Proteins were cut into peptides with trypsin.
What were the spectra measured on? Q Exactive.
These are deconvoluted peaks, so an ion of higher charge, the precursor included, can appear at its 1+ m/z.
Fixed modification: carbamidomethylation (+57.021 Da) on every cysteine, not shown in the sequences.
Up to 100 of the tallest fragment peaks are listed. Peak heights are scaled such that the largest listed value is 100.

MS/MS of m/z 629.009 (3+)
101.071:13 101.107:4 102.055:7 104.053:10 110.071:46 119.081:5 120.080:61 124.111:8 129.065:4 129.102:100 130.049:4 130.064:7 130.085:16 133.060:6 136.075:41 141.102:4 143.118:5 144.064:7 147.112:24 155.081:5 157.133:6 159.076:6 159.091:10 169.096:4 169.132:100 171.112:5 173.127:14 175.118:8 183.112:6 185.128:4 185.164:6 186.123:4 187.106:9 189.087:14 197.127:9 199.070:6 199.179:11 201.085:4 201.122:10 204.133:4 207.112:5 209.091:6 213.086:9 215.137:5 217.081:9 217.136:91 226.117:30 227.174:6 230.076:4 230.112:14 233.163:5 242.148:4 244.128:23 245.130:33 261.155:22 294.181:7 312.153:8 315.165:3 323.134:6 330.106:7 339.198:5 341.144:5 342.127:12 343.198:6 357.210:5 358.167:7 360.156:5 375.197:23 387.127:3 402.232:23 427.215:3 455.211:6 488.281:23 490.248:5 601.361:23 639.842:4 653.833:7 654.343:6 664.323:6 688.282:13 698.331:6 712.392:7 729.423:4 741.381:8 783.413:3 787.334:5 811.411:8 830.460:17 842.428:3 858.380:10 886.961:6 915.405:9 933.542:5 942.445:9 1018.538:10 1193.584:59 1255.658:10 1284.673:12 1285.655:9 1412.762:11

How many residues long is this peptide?
The peptide is 16 residues long.

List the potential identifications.
IMLDKPDEITQLLNNK, firm, 99%

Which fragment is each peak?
{"147.112": "y1", "261.155": "y2", "375.197": "y3", "488.281": "y4", "601.361": "y5", "729.423": "y6", "830.460": "y7", "1284.673": "y11", "1412.762": "y12", "245.130": "b2", "942.445": "b8", "129.102": "y1-H2O", "130.085": "y1-NH3", "244.128": "y2-NH3", "358.167": "y3-NH3", "712.392": "y6-NH3", "217.136": "a2", "342.127": "internal PDE", "343.198": "internal ITQ", "357.210": "internal LDK", "360.156": "internal MLD", "455.211": "internal PDEI", "101.071": "Imm-Q", "101.107": "Imm-K", "102.055": "Imm-E", "104.053": "Imm-M"}

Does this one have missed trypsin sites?
None were missed.

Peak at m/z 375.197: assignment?
Peak m/z 375.197 -> y3: the last 3 residues (NNK), charge 1+.

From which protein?
Proteasome regulatory particle lid subunit (DASC09_046440, A0AAV5QS75, Saccharomycopsis crataegensis), residues 256 to 271.